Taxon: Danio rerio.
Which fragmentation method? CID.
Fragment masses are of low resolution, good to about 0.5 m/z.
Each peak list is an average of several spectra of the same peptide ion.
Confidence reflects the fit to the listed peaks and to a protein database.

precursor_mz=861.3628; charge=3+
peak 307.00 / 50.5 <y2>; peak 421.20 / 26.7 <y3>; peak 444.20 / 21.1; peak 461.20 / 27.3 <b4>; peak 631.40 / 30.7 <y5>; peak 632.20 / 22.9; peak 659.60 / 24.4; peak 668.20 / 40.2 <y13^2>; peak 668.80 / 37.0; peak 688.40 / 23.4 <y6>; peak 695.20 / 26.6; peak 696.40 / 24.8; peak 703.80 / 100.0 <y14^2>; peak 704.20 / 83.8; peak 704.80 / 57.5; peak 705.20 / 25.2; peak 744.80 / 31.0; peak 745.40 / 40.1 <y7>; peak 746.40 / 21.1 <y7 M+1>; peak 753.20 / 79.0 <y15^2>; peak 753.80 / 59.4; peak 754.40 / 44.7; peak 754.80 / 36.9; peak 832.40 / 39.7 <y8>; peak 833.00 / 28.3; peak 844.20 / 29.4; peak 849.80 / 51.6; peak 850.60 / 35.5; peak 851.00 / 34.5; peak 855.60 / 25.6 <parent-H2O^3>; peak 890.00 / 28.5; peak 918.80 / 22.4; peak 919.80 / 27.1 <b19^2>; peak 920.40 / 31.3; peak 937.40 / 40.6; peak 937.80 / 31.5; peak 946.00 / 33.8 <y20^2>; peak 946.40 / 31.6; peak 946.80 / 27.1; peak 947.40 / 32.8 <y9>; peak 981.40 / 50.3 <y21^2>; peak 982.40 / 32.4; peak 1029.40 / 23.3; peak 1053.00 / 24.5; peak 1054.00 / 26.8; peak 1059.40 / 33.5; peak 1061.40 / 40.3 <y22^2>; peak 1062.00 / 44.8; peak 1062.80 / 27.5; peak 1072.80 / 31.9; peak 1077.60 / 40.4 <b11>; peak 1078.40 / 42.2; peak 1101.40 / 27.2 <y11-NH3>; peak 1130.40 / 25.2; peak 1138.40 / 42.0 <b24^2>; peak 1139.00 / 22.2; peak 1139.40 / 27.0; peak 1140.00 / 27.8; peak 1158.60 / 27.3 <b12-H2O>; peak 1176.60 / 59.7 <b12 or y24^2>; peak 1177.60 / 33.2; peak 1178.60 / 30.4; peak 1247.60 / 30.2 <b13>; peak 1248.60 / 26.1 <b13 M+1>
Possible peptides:
#1 ETMVC[Carbamidomethyl]AGGDGVVAGC[Carbamidomethyl]NGDSGGPLNC[Carbamidomethyl]K, probability 99%
PTMs: carbamidomethylation on C5, carbamidomethylation on C15 and carbamidomethylation on C25; Molecular formula: C100H164N32O40S4; Calculated mass: 2581.0665 Da; Backbone bonds with an ion: 13 of 25; Residues the ladder does not order: E1-V4, G7-V11, G14-G17, P22-L23, C25-K26